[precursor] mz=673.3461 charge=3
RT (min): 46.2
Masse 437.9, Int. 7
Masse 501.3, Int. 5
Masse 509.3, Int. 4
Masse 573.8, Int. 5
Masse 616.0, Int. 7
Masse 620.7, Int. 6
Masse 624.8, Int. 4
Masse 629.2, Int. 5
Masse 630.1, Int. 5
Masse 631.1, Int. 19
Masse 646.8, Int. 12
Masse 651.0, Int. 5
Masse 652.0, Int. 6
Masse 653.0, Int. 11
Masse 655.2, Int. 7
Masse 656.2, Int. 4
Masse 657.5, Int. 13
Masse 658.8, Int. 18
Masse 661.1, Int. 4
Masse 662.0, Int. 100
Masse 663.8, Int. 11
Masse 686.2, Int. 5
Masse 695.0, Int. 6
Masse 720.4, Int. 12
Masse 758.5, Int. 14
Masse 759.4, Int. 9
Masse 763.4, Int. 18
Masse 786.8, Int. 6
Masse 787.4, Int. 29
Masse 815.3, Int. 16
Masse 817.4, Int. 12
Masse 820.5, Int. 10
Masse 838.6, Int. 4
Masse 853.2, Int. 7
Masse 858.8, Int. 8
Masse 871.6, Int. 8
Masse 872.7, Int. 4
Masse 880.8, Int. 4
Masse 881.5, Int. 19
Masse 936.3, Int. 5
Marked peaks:
758.5: y6+
871.6: y7+
817.4: y13++
631.1: b10++
872.7: y7+ isotope
Peptide candidates: {"AQK[Carboxymethyl]DEEKMEIQEIQLK": "20%", "AQKDEEK[Carboxymethyl]MEIQEIQLK": "10%", "something else": "70%"}

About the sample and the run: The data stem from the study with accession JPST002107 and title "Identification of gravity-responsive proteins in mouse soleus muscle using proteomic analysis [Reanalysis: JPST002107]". The sample was sourced from Mus musculus. Proteolysis was carried out with trypsin. The mass spectrometer used was LTQ Orbitrap Elite, with CID as the fragmentation method. MS2 resolution: low (0.5 m/z tolerance).